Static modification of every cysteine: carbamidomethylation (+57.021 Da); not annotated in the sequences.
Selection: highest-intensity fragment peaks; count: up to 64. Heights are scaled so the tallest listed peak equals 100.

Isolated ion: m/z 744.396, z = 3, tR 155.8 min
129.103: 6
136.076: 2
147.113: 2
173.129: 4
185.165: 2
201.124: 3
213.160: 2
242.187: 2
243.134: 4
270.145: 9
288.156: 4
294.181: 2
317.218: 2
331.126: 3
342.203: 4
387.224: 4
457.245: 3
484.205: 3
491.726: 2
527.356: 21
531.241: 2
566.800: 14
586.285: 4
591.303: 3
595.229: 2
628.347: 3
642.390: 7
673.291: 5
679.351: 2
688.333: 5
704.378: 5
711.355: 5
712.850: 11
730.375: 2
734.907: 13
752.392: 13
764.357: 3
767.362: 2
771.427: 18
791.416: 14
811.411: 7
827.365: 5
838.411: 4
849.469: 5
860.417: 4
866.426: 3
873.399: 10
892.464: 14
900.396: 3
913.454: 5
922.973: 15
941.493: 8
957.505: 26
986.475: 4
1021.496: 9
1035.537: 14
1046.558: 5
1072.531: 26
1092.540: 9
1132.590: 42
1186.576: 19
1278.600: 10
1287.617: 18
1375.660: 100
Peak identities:
- y_1-H2O, 129.103
- y_1, 147.113
- b_3-H2O, 270.145
- b_3, 288.156
- int. VIE, 342.203
- b_4, 387.224
- int. PADAE, 484.205
- y_5, 591.303
- y_13 2+, 688.333
- y_6, 704.378
- y_14 2+, 752.392
- y_7, 791.416
- y_16 2+, 866.426
- y_8, 892.464
- y_17 2+, 922.973
- y_9, 1021.496
- y_10, 1092.540
- y_12, 1278.600
- y_13, 1375.660
ID: SSLVIEVKPADAETSLDEISK, probability 0.99
PTMs: none | Molecular formula: C96H163N23O37 | Calculated monoisotopic mass: 2230.1580 Da | Backbone bonds with an ion: 13 of 20 | Measured neutral mass: 2230.166 Da | Residues the ladder does not order: S1-L3, E6-V7, A10-D11, D17-S20
Likely co-fragmented peptide: SLTNDWEDPLAVK, 2+, precursor 744.37. Ions: b_2 201.124, y_3 317.218, y_5 527.356, b_5 531.241, y_7 771.427, y_8 957.505, y_9 1072.531, y_10 1186.576, y_11 1287.617

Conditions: Species listed for the study: Homo sapiens and Toxoplasma gondii RH. Experimental condition: strain: RH AP2XII-1 mAID / AP2XI-2 mAID; material: infected human foreskin fibroblast cells; genotype: AP2XII-1 and AP2XI-2 conditional double knockdown (auxin-inducible degron); treatment: indole-3-acetic acid (AP2 depletion); time: 48 h; medium: DMEM with 10% fetal bovine serum. The protease used was trypsin. Spectra from Q Exactive HF.